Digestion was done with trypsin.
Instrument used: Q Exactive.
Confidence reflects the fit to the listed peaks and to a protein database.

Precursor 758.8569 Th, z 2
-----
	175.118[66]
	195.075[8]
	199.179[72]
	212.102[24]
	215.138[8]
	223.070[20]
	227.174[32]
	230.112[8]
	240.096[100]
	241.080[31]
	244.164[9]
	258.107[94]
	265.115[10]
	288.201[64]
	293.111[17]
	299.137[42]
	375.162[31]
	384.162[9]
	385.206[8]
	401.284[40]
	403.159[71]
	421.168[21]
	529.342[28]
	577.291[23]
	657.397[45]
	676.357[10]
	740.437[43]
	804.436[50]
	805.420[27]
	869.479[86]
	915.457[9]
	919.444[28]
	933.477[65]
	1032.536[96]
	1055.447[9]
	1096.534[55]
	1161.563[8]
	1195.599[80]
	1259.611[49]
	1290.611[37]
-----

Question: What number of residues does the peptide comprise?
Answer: 11 residues.

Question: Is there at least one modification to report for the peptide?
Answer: Yes, the following: oxidation on M6.

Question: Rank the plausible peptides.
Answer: EQYYEM[Oxidation]QQILR
Match confidence: 99%

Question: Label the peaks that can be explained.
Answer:
- y1, 175.118
- int(IL-28), 199.179
- int(IL), 227.174
- a2, 230.112
- b2-18, 240.096
- b2-17, 241.080
- b2, 258.107
- int(YE-28), 265.115
- y2, 288.201
- int(YE), 293.111
- y3, 401.284
- b3-18, 403.159
- b3, 421.168
- y4, 529.342
- y5, 657.397
- y6-64, 740.437
- y6, 804.436
- y7-64, 869.479
- y7-18, 915.457
- y7, 933.477
- y8-64, 1032.536
- y8, 1096.534
- y9-64, 1195.599
- y9, 1259.611